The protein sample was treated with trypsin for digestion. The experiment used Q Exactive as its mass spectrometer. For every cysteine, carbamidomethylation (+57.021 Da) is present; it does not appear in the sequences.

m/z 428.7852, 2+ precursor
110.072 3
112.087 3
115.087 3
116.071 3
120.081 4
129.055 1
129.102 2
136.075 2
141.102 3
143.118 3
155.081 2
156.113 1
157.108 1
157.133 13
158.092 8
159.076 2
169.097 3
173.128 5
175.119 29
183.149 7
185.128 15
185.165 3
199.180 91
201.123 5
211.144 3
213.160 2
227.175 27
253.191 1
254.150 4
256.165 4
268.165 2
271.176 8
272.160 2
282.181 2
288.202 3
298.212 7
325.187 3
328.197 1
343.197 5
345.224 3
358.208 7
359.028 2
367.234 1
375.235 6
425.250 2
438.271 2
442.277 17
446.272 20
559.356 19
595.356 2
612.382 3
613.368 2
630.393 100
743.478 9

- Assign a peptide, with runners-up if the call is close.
  LIALASLR
Confidence: secure

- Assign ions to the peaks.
  112.087 = immonium R-NH3, 157.108 = y1-H2O, 157.133 = internal IA-CO, 158.092 = y1-NH3, 159.076 = internal AS, 173.128 = internal SL-CO, 175.119 = y1, 185.128 = internal IA, 199.180 = a2, 201.123 = internal SL, 227.175 = b2, 254.150 = internal LAS-H2O, 256.165 = internal ALA, 271.176 = y2-NH3, 272.160 = internal LAS, 288.202 = y2, 298.212 = b3, 343.197 = internal ALAS, 358.208 = y3-NH3, 375.235 = y3, 446.272 = y4, 559.356 = y5, 612.382 = y6-H2O, 613.368 = y6-NH3, 630.393 = y6, 743.478 = y7

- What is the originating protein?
  PBS lyase HEAT-like repeat (Synpcc7942_1721, Q31MG8), residues 22 to 29.

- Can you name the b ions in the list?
  b2 and b3.